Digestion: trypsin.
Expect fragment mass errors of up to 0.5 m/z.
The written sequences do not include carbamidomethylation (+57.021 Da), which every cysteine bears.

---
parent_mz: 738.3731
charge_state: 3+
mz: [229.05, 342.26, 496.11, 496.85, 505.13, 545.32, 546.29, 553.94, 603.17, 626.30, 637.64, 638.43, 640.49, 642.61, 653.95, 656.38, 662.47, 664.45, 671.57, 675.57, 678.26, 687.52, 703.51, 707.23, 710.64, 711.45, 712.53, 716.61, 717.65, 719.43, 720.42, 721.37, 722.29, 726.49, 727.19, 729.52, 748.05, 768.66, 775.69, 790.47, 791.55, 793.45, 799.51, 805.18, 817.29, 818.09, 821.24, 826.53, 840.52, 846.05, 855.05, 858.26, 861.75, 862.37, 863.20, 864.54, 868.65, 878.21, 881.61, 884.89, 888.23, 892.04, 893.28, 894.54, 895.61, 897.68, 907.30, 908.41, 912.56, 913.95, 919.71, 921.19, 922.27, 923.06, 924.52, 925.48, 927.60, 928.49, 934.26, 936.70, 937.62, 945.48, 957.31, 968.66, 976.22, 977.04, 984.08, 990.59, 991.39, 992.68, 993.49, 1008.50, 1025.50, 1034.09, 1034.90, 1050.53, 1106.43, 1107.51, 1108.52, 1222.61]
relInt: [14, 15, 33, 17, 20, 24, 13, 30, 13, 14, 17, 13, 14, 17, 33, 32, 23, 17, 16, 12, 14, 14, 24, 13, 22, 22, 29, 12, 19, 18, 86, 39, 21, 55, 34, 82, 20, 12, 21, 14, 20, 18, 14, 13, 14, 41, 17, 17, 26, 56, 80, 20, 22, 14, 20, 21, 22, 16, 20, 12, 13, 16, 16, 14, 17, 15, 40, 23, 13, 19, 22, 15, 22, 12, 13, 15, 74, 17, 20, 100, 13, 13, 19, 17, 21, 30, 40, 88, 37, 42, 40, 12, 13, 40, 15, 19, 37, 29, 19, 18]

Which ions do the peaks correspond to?
229.05  b2
505.13  b4
553.94  y10^2
653.95  y12^2
678.26  y6
727.19  y13^2
793.45  y7
818.09  b15^2
826.53  y15^2
855.05  y16^2
868.65  b16^2
894.54  y8
907.30  b8
908.41  b8 iso1
936.70  y17^2
990.59  b18^2
992.68  y18^2
1008.50  b9
1034.09  b19^2
1106.43  y10
1222.61  b11

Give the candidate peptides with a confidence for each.
DLLYGPTFTVDPTDVTMISK, probability 99%

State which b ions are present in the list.
b2, b4, b8, b9, b11, b15, b16, b18 and b19.